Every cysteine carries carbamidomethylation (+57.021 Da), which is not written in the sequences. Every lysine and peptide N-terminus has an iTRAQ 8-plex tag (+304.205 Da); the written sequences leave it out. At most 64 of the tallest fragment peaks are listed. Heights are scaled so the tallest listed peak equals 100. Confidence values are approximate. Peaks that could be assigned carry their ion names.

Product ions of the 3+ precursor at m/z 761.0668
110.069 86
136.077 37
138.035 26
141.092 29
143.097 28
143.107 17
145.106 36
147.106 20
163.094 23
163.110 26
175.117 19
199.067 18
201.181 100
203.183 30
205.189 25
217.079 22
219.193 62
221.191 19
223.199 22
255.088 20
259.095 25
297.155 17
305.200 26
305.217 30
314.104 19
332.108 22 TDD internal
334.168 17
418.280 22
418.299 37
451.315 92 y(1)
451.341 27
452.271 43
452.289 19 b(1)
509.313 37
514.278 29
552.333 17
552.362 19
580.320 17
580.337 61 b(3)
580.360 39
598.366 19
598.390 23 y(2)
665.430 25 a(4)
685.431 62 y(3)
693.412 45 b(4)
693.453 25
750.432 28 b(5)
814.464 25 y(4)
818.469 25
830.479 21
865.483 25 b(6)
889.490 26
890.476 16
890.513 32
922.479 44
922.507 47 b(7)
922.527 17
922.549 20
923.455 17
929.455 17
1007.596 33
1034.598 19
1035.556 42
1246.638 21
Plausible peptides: {"FGAIGDGITDDTESFK": 0.99}
PTMs: only the fixed ones | Elemental formula: C87[13C]14H157N23[15N]2O34 | Precursor mass error: +2.2 ppm | Explained intensity: 24% | Cleavages seen: 10 of 15 | Measured neutral mass: 2280.179 Da | Stretches of unproven order: G2-A3, I8-T12

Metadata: Source organism: Arachis hypogaea. The sample: run type: fraction series; material: shell; extract: high-pH reversed-phase peptide fraction; itraq channels: mixed treatment conditions. The proteins were cleaved with trypsin. Instrument for these spectra: TripleTOF 5600.